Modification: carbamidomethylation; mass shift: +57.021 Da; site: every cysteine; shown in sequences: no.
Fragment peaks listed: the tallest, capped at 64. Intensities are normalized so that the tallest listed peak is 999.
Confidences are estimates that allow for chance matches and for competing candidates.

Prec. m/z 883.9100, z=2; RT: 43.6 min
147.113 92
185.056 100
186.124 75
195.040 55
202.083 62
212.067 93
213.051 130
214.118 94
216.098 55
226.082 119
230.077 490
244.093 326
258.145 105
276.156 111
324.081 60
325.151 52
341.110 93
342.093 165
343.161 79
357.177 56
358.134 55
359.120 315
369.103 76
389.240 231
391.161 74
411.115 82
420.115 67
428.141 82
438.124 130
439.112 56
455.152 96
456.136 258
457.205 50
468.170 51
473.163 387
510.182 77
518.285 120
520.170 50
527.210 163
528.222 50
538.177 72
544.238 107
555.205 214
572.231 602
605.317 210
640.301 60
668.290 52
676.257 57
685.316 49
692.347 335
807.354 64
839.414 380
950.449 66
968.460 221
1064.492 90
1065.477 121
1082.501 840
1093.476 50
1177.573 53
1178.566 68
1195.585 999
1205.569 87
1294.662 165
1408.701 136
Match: DNENVINEFSSELEK
ID confidence: high
Precursor mass error: +2.7 ppm | Explained intensity: 85% | Bond coverage: 13 of 14 | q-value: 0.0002 | Measured neutral mass: 1765.805 Da
Peaks accounted for:
147.113 92 y1+
185.056 100 unknown
186.124 75 int(NV-CO)
195.040 55 unknown
202.083 62 a2+
212.067 93 b2-H2O+
213.051 130 b2-NH3+
214.118 94 int(NV)
216.098 55 int(NE-CO)
226.082 119 int(NE-H2O)
230.077 490 b2+
244.093 326 int(NE)
258.145 105 y2-H2O+
276.156 111 y2+
324.081 60 unknown
325.151 52 int(ENV-H2O)
341.110 93 b3-H2O+
342.093 165 b3-NH3+
343.161 79 int(ENV)
357.177 56 int(INE)
358.134 55 int(NEN)
359.120 315 b3+
369.103 76 unknown
389.240 231 y3+
391.161 74 int(NEF)
411.115 82 unknown
420.115 67 unknown
428.141 82 unknown
438.124 130 unknown
439.112 56 unknown
455.152 96 b4-H2O+
456.136 258 b4-NH3+
457.205 50 int(NENV)
468.170 51 unknown
473.163 387 b4+
510.182 77 unknown
518.285 120 y4+
520.170 50 unknown
527.210 163 unknown
528.222 50 unknown
538.177 72 unknown
544.238 107 a5+
555.205 214 b5-NH3+
572.231 602 b5+
605.317 210 y5+
640.301 60 unknown
668.290 52 b6-NH3+
676.257 57 unknown
685.316 49 b6+
692.347 335 y6+
807.354 64 unknown
839.414 380 y7+
950.449 66 y8-H2O+
968.460 221 y8+
1064.492 90 y9-H2O+
1065.477 121 y9-NH3+
1082.501 840 y9+
1093.476 50 unknown
1177.573 53 y10-H2O+
1178.566 68 y10-NH3+
1195.585 999 y10+
1205.569 87 unknown
1294.662 165 y11+
1408.701 136 y12+

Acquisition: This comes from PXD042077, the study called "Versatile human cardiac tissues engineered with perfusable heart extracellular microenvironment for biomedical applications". The sample was obtained from Sus scrofa domesticus. Sample details: material: decellularized heart extracellular matrix hydrogel. The digestion used trypsin. Instrument: Q Exactive HF (fragmentation by HCD).